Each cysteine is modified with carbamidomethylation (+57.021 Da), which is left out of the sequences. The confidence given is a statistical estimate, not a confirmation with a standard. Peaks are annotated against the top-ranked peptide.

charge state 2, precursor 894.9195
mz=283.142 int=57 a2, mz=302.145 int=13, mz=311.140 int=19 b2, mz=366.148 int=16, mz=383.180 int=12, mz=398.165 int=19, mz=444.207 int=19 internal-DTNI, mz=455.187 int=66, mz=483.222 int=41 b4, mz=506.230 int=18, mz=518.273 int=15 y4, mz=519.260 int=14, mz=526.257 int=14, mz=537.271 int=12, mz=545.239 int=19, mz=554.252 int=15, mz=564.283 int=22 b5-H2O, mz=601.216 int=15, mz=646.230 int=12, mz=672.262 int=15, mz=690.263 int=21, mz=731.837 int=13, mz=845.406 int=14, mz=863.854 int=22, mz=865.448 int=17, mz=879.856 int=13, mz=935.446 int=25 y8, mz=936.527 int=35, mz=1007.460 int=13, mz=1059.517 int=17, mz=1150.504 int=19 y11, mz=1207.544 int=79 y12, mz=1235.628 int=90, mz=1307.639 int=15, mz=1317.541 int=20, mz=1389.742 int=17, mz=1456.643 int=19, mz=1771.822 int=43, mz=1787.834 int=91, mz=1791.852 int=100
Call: YFATVGGSASDTNIEEK, 90%
Modifications: none
Molecular formula: C77H117N19O30
Monoisotopic mass: 1787.8214 Da
Precursor error: +1.7 ppm
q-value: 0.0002
Source protein: Unconventional myosin-Vb (Myo5b, P21271)
Location: 179-195
Protein's organism: Mus musculus
Stretches of unproven order: Y1-F2, A3-T4, G7-A9, S10-N13, I14-K17

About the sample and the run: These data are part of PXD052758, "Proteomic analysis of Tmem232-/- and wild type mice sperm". Material from Mus musculus was analysed. The sample: material: sperm from caudal epididymis; time: 8 weeks old; multiplexed genotypes: Tmem232 knockout and wild type. Enzymatic digestion was performed using trypsin. Instrument for these spectra: timsTOF Pro. Where isotope peaks gave a fragment's charge, it was converted to its singly charged m/z.